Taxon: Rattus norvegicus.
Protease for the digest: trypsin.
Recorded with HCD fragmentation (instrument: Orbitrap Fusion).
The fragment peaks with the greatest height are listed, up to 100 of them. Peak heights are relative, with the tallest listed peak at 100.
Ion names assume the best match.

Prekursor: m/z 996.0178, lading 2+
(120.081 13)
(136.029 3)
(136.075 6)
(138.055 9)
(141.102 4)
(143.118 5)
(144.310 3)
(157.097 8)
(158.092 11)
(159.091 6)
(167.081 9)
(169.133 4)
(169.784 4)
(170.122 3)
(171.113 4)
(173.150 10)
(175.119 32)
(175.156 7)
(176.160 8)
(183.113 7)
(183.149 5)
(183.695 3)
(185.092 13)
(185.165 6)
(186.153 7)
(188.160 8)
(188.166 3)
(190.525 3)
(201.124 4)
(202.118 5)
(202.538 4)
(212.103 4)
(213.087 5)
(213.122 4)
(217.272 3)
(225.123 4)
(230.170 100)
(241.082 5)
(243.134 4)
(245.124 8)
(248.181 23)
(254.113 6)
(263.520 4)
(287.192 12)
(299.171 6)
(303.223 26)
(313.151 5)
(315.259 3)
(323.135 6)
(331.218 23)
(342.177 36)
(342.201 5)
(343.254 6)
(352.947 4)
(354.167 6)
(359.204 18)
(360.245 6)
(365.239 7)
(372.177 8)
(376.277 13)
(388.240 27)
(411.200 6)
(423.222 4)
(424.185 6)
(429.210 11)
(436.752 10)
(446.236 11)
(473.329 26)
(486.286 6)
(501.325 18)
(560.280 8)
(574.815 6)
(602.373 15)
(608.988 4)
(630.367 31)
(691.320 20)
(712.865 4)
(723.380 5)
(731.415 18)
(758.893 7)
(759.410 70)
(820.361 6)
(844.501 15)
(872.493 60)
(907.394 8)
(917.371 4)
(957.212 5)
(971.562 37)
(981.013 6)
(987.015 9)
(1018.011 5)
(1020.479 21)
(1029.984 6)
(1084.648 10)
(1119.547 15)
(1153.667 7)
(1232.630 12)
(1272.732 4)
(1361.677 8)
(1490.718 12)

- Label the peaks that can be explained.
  [(175.12, "y1 +R"), (359.20, "y3 +PS"), (446.24, "y4 +S"), (560.28, "y5 +N"), (691.32, "y6 +M"), (820.36, "y7 +E"), (907.39, "y8 +S"), (1020.48, "y9 +L"), (1119.55, "y10 +V"), (1232.63, "y11 +L"), (1361.68, "y12 +E"), (1490.72, "y13 +E"), (331.22, "b1 +[TMT6plex]-T"), (388.24, "b2 +G"), (501.33, "b3 +L"), (630.37, "b4 +E"), (759.41, "b5 +E"), (872.49, "b6 +L"), (971.56, "b7 +V"), (1084.65, "b8 +L"), (158.09, "y1-NH3"), (245.12, "y2-NH3"), (342.18, "y3-NH3"), (429.21, "y4-NH3"), (1153.67, "b9-H2O"), (303.22, "a1"), (360.25, "a2"), (473.33, "a3"), (602.37, "a4"), (731.42, "a5"), (844.50, "a6"), (987.02, "parent-H2O 2+"), (143.12, "int GL-CO"), (157.10, "int SP-CO"), (167.08, "int SP-H2O"), (171.11, "int GL"), (183.11, "int LS-H2O"), (185.09, "int SP"), (201.12, "int LS"), (225.12, "int LE-H2O"), (243.13, "int LE"), (342.20, "int ELV"), (354.17, "int LEE-H2O"), (372.18, "int LEE"), (230.17, "whole tag")]

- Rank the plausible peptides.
  [TMT6plex]-TGLEELVLSEMNSPSR - confident, 99%

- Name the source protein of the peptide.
  GRIP1-associated protein 1 (Gripap1, Q9JHZ4), residues 639 to 654.

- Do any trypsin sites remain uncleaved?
  Count: 0.

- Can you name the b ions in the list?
  b1, b2, b3, b4, b5, b6, b7 and b8.